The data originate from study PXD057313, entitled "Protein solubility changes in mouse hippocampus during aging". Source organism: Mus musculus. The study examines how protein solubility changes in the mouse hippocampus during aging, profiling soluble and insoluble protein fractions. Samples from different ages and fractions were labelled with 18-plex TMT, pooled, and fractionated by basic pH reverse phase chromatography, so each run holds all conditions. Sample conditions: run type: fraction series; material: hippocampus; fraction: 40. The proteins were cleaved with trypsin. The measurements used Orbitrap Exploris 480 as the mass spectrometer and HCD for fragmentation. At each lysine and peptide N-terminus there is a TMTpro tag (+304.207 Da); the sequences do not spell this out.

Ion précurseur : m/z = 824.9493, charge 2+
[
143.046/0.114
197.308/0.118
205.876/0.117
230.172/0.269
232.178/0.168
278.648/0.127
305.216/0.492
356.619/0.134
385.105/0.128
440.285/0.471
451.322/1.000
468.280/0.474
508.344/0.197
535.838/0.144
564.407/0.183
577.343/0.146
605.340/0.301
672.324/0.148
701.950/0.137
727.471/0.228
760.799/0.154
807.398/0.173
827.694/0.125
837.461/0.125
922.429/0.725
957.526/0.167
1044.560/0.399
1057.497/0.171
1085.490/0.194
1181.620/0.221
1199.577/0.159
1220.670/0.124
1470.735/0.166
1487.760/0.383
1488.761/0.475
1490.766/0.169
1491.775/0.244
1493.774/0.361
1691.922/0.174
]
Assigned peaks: 451.322 -> y1; 564.407 -> y2; 727.471 -> y3; 957.526 -> y5; 1044.560 -> y6; 1181.620 -> y7; 468.280 -> b1; 605.340 -> b2; 807.398 -> b4; 922.429 -> b5; 1085.490 -> b6; 440.285 -> a1; 577.343 -> a2; 1057.497 -> a6; 305.216 -> tag ion
Call: YHSDDYIK, 99%
Molecular formula: C63[13C]14H115N13[15N]4O22; Calculated mass: 1647.8754 Da; Intensity explained: 55%; Bond coverage: 7 of 7; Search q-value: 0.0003; Taxon: Mus musculus; Measured neutral mass: 1647.884 Da; Order not fixed by the main ion series: none